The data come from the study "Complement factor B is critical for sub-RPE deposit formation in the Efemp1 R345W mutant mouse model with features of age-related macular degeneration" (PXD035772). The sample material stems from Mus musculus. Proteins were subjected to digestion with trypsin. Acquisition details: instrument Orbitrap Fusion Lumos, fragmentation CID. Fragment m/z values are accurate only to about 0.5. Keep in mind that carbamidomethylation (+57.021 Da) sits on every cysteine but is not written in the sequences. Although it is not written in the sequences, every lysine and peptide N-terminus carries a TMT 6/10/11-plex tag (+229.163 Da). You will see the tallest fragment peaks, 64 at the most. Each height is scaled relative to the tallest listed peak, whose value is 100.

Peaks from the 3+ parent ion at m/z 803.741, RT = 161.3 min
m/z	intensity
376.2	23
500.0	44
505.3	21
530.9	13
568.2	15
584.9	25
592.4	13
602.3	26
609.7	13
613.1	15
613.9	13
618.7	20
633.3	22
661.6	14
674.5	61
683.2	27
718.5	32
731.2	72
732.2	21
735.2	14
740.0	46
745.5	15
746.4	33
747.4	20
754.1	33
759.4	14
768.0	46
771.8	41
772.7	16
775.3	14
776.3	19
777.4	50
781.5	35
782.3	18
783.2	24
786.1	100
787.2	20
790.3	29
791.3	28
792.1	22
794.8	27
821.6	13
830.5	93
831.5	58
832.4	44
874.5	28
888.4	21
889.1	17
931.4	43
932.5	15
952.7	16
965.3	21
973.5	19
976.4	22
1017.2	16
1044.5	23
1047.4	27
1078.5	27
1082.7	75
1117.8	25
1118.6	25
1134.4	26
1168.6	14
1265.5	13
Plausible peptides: unknown